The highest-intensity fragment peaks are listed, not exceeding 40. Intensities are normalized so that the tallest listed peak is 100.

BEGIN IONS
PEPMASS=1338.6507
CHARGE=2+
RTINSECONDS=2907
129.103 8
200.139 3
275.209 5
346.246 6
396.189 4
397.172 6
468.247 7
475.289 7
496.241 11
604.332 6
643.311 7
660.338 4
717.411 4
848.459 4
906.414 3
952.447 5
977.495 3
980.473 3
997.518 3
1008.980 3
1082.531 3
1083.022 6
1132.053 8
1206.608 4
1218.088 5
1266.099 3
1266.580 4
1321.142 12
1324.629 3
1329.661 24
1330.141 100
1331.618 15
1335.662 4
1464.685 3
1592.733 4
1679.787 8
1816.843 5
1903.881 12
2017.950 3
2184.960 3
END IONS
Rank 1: QIGDVFISHSQEETQEMLEEAKK
Confidence in the match: 0.99
PTMs: none
Molecular formula: C114H182N30O42S
Cleavages seen: 18 of 22
From protein: Prefoldin subunit 4 (PFDN4, Q9NQP4)
Protein positions: 70-92
Observed mass: 2675.287 Da
Fragment ions: 1330.14 precursor-NH3²⁺, 1329.66 precursor-H2O²⁺, 1903.88 y16, 496.24 b5-NH3, 1132.05 y19²⁺, 129.10 y1-H2O, 1679.79 y14, 475.29 y4, 643.31 b6-NH3, 346.25 y3, 397.17 b4-NH3, 604.33 y5, 1218.09 y21²⁺, 1816.84 y15, 952.45 y16²⁺, 275.21 y2, 848.46 y7, 1206.61 y10, 660.34 b6, 717.41 y6, 1335.66 y11, 396.19 b4-H2O, 1592.73 y13, 1464.69 y12, 1008.98 y17²⁺, 977.50 y8, 200.14 int(AK), 1082.53 y18²⁺, 1266.10 y22-NH3²⁺, 980.47 b9-NH3, 997.52 b9, 1324.63 b12-NH3, 2184.96 b19-NH3, 906.41 b16-NH3²⁺

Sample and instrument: The sample comes from Homo sapiens. How were the ions fragmented? By HCD.